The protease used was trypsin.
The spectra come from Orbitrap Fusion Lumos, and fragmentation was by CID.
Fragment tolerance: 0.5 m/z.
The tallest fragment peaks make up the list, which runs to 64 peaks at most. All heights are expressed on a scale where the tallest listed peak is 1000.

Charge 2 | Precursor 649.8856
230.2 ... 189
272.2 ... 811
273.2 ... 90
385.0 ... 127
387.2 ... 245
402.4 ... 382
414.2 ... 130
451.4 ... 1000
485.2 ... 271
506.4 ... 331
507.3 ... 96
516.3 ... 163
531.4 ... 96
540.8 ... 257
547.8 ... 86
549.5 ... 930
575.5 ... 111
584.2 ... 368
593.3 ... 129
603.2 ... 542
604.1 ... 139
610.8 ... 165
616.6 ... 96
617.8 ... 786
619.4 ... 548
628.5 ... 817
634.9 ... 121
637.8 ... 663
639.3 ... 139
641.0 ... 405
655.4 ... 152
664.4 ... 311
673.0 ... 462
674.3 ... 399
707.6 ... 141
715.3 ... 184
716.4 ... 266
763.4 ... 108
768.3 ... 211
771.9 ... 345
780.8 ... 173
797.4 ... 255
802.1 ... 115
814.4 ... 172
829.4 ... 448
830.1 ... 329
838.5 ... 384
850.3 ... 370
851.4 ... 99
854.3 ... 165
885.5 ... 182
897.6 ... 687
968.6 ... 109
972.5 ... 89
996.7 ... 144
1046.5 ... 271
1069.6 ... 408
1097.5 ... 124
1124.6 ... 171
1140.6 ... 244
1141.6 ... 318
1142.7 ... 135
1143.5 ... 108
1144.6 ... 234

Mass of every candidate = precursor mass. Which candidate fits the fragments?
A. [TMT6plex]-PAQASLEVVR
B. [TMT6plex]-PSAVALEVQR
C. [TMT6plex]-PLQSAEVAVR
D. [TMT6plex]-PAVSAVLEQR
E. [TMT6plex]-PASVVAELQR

B, sequence [TMT6plex]-PSAVALEVQR. Matched b and y ions by option: 5 for A, 14 for B, 3 for C, 8 for D and 9 for E.

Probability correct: 99%
Fragment ions: 402.4 y3, 414.2 b2, 485.2 b3, 531.4 y4, 584.2 b4, 641.0 precursor-H2O(2+), 655.4 b5, 715.3 y6, 768.3 b6, 797.4 y7-NH3, 814.4 y7, 885.5 y8, 897.6 b7, 972.5 y9, 996.7 b8, 1124.6 b9